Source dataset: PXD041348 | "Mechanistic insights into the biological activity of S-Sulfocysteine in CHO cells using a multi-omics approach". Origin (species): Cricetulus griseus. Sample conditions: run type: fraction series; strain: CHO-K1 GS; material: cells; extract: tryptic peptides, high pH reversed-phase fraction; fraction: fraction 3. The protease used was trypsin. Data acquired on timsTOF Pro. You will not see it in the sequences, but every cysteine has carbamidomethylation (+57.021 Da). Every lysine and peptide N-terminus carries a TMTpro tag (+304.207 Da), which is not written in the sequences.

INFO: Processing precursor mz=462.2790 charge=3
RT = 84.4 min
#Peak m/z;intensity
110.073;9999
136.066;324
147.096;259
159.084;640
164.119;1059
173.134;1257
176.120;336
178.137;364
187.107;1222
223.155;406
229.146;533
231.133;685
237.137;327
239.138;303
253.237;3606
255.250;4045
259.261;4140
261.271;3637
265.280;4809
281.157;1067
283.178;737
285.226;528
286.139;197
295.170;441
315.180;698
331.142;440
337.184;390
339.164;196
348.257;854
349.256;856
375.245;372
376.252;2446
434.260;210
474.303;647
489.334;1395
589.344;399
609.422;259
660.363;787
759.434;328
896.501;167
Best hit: ALHVADVSLR
Conf.: firm, 99%
Alternatives: n/a
Mods: only the fixed ones
Formula: C55[13C]7H106N16[15N]2O17
Calculated monoisotopic mass: 1383.8159 Da
Matched intensity: 35%
Backbone bonds with an ion: 6 of 9
Neutral mass: 1383.815 Da
Stretches of unproven order: V7-R10
Explained peaks:
immonium H: 110.07
b(1): 376.25
b(2): 489.33
a(1): 348.26
y(6): 660.36
y(4): 474.30
y(4)-NH3++: 229.15
y(5)++: 295.17
y(7): 759.43
internal VAD: 286.14
y(8): 896.50